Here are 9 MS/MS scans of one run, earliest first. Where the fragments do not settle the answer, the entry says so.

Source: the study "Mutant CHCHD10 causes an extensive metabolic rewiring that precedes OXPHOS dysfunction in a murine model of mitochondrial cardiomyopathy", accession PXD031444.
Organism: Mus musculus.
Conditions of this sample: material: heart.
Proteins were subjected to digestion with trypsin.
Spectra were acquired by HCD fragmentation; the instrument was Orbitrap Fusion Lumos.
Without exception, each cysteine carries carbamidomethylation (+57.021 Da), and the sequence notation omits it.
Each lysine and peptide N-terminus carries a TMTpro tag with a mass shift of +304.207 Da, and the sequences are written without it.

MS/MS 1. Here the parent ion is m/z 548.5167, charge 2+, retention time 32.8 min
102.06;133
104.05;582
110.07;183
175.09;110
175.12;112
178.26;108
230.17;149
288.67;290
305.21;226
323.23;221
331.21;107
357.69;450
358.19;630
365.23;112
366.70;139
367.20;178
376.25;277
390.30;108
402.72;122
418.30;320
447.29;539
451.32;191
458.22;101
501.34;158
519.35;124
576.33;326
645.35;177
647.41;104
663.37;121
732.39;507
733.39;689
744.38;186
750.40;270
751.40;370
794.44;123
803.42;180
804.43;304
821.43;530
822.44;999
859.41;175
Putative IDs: unidentified

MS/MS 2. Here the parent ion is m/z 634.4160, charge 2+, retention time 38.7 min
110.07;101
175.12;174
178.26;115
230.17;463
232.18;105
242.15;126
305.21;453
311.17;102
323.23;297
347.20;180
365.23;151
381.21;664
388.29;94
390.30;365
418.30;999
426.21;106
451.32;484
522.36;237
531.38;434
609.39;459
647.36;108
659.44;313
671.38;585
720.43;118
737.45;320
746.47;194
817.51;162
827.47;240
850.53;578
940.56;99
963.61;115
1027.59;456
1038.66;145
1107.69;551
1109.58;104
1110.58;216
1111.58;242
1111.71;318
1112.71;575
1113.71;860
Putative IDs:
1) LVAASAK, probability 40%
Fragment assignments:
110.07;101 <none>
175.12;174 <none>
178.26;115 <none>
230.17;463 <none>
232.18;105 <none>
242.15;126 <int VAA>
305.21;453 <cleaved tag>
311.17;102 <none>
323.23;297 <none>
347.20;180 <none>
365.23;151 <none>
381.21;664 <none>
388.29;94 <none>
390.30;365 <a1+>
418.30;999 <b1+>
426.21;106 <none>
451.32;484 <y1+>
522.36;237 <y2+>
531.38;434 <none>
609.39;459 <y3+>
647.36;108 <none>
659.44;313 <b4+>
671.38;585 <none>
720.43;118 <none>
737.45;320 <none>
746.47;194 <b5+>
817.51;162 <b6+>
827.47;240 <none>
850.53;578 <y6+>
940.56;99 <none>
963.61;115 <none>
1027.59;456 <none>
1038.66;145 <none>
1107.69;551 <none>
1109.58;104 <none>
1110.58;216 <none>
1111.58;242 <none>
1111.71;318 <none>
1112.71;575 <none>
1113.71;860 <none>

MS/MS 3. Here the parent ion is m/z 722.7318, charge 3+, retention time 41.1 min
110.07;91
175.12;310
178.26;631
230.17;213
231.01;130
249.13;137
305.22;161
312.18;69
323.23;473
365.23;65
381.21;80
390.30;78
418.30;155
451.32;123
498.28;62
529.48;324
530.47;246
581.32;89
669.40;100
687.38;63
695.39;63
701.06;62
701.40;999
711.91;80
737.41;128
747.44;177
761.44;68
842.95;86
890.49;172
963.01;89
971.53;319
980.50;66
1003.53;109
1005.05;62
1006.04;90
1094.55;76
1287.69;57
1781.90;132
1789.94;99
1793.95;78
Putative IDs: unknown

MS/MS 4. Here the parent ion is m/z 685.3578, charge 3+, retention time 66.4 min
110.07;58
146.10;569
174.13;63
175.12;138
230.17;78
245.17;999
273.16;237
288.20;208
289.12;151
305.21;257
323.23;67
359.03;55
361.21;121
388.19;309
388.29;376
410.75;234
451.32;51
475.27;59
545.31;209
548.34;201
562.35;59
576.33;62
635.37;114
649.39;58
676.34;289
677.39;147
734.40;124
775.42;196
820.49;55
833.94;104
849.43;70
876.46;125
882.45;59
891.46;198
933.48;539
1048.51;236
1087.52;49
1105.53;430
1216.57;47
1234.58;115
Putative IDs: unknown

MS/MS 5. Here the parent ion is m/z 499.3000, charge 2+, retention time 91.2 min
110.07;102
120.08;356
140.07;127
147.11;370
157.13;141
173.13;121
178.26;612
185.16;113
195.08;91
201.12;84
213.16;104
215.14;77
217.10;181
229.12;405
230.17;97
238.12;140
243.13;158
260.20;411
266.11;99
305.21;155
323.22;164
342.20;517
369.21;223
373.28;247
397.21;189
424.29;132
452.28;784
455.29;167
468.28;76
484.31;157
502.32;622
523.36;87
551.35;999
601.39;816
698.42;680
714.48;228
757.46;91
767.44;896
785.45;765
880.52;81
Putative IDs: no peptide assigned

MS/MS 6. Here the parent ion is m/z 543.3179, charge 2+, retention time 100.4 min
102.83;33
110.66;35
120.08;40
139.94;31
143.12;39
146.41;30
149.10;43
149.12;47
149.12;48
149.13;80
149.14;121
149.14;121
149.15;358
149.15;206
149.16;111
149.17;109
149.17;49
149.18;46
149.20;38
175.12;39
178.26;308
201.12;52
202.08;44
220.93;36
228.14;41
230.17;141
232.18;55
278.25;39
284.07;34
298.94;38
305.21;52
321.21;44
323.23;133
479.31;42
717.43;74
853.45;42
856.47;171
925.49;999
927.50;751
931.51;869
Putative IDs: unknown

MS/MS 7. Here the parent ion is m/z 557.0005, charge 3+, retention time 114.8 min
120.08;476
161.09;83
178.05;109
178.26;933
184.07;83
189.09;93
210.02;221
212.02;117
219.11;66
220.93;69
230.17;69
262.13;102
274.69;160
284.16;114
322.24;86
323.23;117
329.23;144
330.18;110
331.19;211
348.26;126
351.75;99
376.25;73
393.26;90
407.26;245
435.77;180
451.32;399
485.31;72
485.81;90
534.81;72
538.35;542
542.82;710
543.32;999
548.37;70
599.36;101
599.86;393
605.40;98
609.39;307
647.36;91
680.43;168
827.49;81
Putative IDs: unidentified

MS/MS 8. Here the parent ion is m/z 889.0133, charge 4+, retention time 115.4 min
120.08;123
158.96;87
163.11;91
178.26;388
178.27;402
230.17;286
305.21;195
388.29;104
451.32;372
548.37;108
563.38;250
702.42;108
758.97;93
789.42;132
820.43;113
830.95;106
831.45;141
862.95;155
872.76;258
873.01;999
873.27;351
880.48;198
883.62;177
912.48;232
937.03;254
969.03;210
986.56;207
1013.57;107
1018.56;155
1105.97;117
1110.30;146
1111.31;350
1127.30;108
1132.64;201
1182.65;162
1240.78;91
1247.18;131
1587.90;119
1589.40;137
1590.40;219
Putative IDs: no peptide assigned

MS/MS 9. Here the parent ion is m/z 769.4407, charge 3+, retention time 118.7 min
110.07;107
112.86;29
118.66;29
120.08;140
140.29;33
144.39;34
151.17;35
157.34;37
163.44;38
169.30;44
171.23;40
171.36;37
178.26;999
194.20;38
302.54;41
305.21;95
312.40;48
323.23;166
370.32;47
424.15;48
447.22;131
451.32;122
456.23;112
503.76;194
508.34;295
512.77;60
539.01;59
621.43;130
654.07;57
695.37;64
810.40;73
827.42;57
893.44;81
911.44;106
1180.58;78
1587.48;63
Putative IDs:
1) STAMDTLSSLVFQLGK, probability 90%
Fragment assignments:
110.07;107 <none>
112.86;29 <none>
118.66;29 <none>
120.08;140 <imm F>
140.29;33 <none>
144.39;34 <none>
151.17;35 <none>
157.34;37 <none>
163.44;38 <none>
169.30;44 <none>
171.23;40 <none>
171.36;37 <none>
178.26;999 <none>
194.20;38 <none>
302.54;41 <none>
305.21;95 <cleaved tag>
312.40;48 <none>
323.23;166 <none>
370.32;47 <none>
424.15;48 <none>
447.22;131 <none>
451.32;122 <y1+>
456.23;112 <none>
503.76;194 <none>
508.34;295 <y2+>
512.77;60 <none>
539.01;59 <none>
621.43;130 <y3+>
654.07;57 <none>
695.37;64 <b4+>
810.40;73 <b5+>
827.42;57 <none>
893.44;81 <b6-H2O+>
911.44;106 <b6+>
1180.58;78 <b9-H2O+>
1587.48;63 <none>